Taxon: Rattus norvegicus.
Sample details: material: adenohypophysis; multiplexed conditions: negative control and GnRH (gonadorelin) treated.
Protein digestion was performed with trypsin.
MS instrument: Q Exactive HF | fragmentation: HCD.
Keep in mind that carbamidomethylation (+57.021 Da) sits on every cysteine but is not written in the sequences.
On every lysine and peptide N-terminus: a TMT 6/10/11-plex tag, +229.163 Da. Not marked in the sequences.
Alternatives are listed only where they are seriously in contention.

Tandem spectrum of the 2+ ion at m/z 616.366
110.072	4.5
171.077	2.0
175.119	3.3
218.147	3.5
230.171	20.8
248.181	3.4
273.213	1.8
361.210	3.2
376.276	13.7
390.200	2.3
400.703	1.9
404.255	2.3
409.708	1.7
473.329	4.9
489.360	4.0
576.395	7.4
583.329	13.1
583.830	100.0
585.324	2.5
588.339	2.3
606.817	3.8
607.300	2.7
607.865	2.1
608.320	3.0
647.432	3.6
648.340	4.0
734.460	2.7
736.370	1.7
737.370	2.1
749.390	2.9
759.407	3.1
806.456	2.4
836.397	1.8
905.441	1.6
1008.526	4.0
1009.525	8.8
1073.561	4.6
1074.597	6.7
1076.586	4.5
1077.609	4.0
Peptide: CLAGQPK, probability 0.90
Monoisotopic mass: 1230.7160 Da
Cleavages seen: 3 of 6
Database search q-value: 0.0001
Measured neutral mass: 1230.717 Da
What each peak is: 230.171: whole tag, 376.276: y1, 473.329: y2, 759.407: b5, 390.200: b1